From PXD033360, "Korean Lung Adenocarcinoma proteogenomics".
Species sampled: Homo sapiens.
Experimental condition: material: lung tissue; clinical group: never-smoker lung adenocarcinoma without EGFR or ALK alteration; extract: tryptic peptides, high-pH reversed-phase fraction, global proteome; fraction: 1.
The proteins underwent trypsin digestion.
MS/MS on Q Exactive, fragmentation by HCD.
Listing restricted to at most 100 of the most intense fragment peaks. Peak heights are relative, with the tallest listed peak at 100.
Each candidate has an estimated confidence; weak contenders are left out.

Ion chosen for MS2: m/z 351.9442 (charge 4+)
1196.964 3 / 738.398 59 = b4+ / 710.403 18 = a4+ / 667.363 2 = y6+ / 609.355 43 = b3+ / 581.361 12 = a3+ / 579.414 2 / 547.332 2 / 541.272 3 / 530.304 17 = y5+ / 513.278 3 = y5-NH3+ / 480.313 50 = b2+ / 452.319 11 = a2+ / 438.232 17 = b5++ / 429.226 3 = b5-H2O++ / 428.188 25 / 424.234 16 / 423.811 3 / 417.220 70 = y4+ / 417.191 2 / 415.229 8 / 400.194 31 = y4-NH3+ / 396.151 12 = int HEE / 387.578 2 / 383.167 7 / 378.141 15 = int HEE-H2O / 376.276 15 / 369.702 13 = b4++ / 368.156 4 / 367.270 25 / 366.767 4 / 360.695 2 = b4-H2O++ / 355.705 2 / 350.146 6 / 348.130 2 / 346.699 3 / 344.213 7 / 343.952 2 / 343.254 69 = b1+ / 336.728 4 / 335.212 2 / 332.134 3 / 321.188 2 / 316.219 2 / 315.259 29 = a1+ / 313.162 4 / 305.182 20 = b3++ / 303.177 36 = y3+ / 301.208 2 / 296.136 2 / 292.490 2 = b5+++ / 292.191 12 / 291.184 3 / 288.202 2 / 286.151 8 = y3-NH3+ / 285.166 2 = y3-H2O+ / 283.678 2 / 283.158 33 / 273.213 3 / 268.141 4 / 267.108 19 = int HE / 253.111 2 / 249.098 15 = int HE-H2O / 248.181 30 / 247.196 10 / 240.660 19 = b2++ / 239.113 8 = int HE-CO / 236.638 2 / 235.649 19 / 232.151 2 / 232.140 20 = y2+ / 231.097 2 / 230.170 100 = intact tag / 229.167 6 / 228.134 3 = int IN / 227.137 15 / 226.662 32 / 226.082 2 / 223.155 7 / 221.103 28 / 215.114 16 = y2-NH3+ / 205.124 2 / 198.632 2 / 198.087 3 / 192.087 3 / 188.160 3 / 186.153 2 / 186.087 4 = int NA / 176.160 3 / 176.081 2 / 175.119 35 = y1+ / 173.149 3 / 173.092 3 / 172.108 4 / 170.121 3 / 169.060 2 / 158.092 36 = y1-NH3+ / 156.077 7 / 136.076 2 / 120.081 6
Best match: [+229.1629]-LHEEHINAGR
Match confidence: 99%
Other contenders: none found
Molecular formula: C57[13C]4H98N19[15N]O18
Theoretical neutral mass: 1403.7473 Da
Mass error: +0.3 ppm
Explained intensity: 66%
Measured neutral mass: 1403.748 Da